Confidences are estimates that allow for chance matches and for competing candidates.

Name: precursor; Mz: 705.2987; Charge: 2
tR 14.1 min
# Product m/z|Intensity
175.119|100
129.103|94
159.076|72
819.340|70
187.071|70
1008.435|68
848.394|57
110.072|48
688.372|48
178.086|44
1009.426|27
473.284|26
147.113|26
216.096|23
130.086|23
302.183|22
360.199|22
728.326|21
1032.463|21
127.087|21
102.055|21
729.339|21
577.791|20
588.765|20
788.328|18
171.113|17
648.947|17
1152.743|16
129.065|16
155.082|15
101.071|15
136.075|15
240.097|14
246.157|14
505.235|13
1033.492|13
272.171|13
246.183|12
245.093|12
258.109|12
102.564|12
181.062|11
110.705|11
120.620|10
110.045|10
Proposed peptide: DASQC[Carbamidomethyl]C[Carbamidomethyl]SQLNAR (confidence 0.99)
Elemental formula: C52H88N20O22S2
Backbone bonds with an ion: 8 of 11
Protein's organism: Phaeodactylum tricornutum
Observed mass: 1408.583 Da
Order not fixed by the main ion series: D1-A2, S3-Q4, S7-Q8
Peak annotations: 175.12 [y1+], 246.16 [y2+], 360.20 [y3+], 473.28 [y4+], 688.37 [y6+], 848.39 [y7+], 1008.44 [y8+], 187.07 [b2+], 159.08 [a2+], 101.07 [Imm-Q]

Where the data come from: The biological material was derived from Phaeodactylum tricornutum. Sample details: strain: Pt1 CCMP2561; material: cells; time: 7 days. The proteins underwent trypsin digestion. Instrument: Q Exactive HF (fragmentation by HCD).